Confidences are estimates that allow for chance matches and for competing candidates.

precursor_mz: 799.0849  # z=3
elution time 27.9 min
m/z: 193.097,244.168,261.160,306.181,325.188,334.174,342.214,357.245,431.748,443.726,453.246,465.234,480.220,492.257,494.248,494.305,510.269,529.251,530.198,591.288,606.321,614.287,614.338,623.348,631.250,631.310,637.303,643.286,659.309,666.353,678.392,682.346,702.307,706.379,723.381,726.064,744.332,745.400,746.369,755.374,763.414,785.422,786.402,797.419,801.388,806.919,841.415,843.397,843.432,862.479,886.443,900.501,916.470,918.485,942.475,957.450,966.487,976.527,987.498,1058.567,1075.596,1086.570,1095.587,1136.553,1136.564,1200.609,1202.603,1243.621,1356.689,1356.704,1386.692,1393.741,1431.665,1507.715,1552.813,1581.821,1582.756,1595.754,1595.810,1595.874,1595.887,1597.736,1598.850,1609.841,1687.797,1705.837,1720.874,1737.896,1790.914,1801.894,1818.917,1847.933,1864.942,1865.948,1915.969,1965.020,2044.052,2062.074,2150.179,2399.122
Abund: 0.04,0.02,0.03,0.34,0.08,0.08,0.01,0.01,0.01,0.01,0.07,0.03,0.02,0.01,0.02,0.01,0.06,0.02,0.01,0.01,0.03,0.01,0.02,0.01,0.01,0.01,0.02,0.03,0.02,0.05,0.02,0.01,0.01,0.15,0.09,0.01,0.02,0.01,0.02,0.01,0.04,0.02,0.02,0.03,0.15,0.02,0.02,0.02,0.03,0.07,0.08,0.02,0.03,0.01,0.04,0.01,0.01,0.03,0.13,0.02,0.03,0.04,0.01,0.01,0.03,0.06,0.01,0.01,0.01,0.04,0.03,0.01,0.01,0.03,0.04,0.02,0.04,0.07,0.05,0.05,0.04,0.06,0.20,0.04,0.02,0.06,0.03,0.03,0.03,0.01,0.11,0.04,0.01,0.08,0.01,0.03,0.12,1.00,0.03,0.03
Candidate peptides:
1) [Carbamidomethyl]-YIPVQQGPVGVNVTYGGDHIPK: 0.70
Fragment assignments: {"193.097": "a1", "244.168": "y2", "306.181": "a2", "325.188": "int PVQ", "334.174": "b2", "357.245": "y3", "443.726": "y8++", "453.246": "int PVQQ", "494.248": "y9++", "494.305": "y4", "510.269": "int PVQQG", "666.353": "y6", "723.381": "y7", "786.402": "b6", "843.432": "b7", "886.443": "y8", "987.498": "y9", "1086.570": "y10", "1200.609": "y11", "1356.689": "y13", "1552.813": "y15", "1609.841": "y16", "1720.874": "y17-NH3", "1737.896": "y17", "1847.933": "y18-H2O", "1865.948": "y18", "1965.020": "y19", "2044.052": "y20-H2O", "2062.074": "y20"}

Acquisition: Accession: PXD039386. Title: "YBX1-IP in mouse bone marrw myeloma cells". The specimen is from Mus musculus. Recorded for this sample: material: bone marrow myeloma cells; treatment: immunoprecipitation with anti-YBX1 antibody; extract: YBX1 immunoprecipitate, in-gel trypsin digest. Digest: trypsin. Mass spectrometer Q Exactive HF, fragmentation CID.